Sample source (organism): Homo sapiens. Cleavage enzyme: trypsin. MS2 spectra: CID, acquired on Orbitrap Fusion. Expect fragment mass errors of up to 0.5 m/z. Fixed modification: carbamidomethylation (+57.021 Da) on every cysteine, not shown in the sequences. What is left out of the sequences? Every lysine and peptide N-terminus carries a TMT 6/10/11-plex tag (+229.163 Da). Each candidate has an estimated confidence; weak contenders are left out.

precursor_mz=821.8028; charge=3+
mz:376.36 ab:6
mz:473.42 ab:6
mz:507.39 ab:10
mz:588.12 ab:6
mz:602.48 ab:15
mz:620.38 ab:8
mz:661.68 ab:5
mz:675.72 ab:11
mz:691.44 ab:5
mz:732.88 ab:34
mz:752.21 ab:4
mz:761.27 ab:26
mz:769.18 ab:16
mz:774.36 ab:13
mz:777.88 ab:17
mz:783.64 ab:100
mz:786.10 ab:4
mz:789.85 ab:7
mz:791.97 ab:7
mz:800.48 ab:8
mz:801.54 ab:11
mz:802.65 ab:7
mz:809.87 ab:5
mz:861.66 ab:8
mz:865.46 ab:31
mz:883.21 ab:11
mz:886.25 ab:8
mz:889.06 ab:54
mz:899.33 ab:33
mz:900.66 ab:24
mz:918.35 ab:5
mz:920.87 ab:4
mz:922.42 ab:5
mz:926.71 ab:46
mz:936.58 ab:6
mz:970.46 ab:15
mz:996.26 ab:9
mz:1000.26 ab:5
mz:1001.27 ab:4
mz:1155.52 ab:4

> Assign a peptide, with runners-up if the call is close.
KTLPSGCFNTPSIEKP - 0.98

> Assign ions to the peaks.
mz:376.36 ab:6 [?]
mz:473.42 ab:6 [y2]
mz:507.39 ab:10 [?]
mz:588.12 ab:6 [?]
mz:602.48 ab:15 [y3]
mz:620.38 ab:8 [?]
mz:661.68 ab:5 [?]
mz:675.72 ab:11 [b8^2]
mz:691.44 ab:5 [?]
mz:732.88 ab:34 [b9^2]
mz:752.21 ab:4 [?]
mz:761.27 ab:26 [?]
mz:769.18 ab:16 [?]
mz:774.36 ab:13 [?]
mz:777.88 ab:17 [?]
mz:783.64 ab:100 [?]
mz:786.10 ab:4 [?]
mz:789.85 ab:7 [?]
mz:791.97 ab:7 [?]
mz:800.48 ab:8 [?]
mz:801.54 ab:11 [b3]
mz:802.65 ab:7 [?]
mz:809.87 ab:5 [?]
mz:861.66 ab:8 [?]
mz:865.46 ab:31 [?]
mz:883.21 ab:11 [?]
mz:886.25 ab:8 [?]
mz:889.06 ab:54 [?]
mz:899.33 ab:33 [y6]
mz:900.66 ab:24 [?]
mz:918.35 ab:5 [?]
mz:920.87 ab:4 [?]
mz:922.42 ab:5 [?]
mz:926.71 ab:46 [?]
mz:936.58 ab:6 [?]
mz:970.46 ab:15 [?]
mz:996.26 ab:9 [b14^2]
mz:1000.26 ab:5 [?]
mz:1001.27 ab:4 [?]
mz:1155.52 ab:4 [?]

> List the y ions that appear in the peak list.
y2, y3 and y6.

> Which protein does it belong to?
Laminin subunit gamma-1 (LAMC1, P11047), residues 1594 to 1609.

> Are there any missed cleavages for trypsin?
After K1; 1 in total.